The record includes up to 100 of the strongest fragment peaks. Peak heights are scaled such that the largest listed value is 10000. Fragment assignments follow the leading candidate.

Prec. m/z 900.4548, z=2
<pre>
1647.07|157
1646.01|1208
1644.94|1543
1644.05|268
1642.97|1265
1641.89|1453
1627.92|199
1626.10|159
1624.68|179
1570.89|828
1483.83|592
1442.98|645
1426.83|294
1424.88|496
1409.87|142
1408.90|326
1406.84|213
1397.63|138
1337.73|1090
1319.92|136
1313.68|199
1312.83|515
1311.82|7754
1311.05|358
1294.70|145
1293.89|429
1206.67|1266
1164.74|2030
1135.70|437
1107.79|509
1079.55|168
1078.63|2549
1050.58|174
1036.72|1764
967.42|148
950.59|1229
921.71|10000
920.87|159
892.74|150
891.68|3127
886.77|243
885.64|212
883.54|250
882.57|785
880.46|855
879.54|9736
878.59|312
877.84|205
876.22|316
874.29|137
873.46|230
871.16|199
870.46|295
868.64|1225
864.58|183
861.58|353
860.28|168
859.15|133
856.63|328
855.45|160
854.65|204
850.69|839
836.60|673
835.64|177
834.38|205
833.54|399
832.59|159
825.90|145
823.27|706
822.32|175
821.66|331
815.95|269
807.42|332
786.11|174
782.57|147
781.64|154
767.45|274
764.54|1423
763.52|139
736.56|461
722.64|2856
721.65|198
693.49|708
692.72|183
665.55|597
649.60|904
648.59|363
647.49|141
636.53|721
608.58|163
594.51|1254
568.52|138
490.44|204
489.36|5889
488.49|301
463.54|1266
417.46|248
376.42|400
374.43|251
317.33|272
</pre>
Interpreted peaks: 376.42 -> y1, 463.54 -> y2, 594.51 -> y3, 722.64 -> y5, 850.69 -> y6, 921.71 -> y7, 1036.72 -> y8, 1107.79 -> y9, 1164.74 -> y10, 1311.82 -> y11, 1426.83 -> y12, 1483.83 -> y13, 317.33 -> b1, 374.43 -> b2, 489.36 -> b3, 636.53 -> b4, 693.49 -> b5, 764.54 -> b6, 879.54 -> b7, 950.59 -> b8, 1078.63 -> b9, 1135.70 -> b10, 1206.67 -> b11, 1337.73 -> b12, 1424.88 -> b13, 648.59 -> y4-NH3, 833.54 -> y6-NH3, 1293.89 -> y11-H2O, 1408.90 -> y12-H2O, 861.58 -> b7-H2O, 1406.84 -> b13-H2O, 736.56 -> a6, 891.68 -> parent-H2O++, 490.44 -> b3 isotope, 834.38 -> y6-NH3 isotope, 880.46 -> b7 isotope, 1079.55 -> b9 isotope, 1312.83 -> y11 isotope
Plausible peptides:
1. (tmt)-SGDFGADAQGAMSK(tmt): 99%
PTMs: a TMT 6/10/11-plex tag on the N-terminus and a TMT 6/10/11-plex tag on K14
Intensity explained: 74%
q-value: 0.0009
Protein: Myoglobin (Mb, P04247)
Residues: 121-134
Neutral mass: 1798.895 Da
Stretches of unproven order: none

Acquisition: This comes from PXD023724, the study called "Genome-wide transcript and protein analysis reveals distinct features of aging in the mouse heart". The sample material stems from Mus musculus. Experimental condition: strain: Diversity Outbred; material: heart; mixed in run: 10 mice of ages 6, 12 and 18 months, both sexes. Digestion of the proteins employed trypsin. Instrument and fragmentation method: Orbitrap Fusion, CID. MS2 resolution: low (0.5 m/z tolerance).